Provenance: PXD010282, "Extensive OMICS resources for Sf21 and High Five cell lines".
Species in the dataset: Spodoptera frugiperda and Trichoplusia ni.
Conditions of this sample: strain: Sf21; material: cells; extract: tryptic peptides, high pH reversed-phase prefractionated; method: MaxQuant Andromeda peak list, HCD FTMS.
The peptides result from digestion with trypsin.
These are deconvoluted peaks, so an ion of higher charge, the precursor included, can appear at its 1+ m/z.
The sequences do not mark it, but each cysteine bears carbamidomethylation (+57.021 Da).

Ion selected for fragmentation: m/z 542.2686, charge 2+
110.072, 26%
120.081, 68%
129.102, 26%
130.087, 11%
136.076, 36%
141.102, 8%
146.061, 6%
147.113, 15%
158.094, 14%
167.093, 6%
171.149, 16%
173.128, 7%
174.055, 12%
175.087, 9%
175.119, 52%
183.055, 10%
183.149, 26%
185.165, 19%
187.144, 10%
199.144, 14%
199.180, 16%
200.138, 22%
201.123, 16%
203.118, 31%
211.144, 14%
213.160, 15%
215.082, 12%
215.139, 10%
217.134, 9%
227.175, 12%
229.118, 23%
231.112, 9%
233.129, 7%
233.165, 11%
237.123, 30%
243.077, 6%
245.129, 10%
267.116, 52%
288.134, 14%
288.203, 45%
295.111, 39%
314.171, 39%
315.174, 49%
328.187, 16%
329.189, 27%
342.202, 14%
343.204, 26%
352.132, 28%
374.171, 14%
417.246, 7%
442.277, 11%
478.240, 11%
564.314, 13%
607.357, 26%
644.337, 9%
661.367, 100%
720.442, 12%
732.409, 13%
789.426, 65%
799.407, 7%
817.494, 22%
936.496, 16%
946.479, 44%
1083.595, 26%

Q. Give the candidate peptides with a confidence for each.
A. M(ox)FGAPFELR - secure

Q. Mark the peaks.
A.
  120.081 Imm-F
  158.094 y(1)-NH3
  175.119 y(1)
  231.112 b(2)-CH4SO
  267.116 a(2)
  288.134 b(3)-CH4SO
  288.203 y(2)
  295.111 b(2)
  352.132 b(3)
  374.171 internal PFE
  417.246 y(3)
  564.314 y(4)
  644.337 y(5)-NH3
  661.367 y(5)
  732.409 y(6)
  789.426 y(7)
  936.496 y(8)

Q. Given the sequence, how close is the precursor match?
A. The calculated m/z equals 542.2682; accordingly, the error equals +0.7 ppm.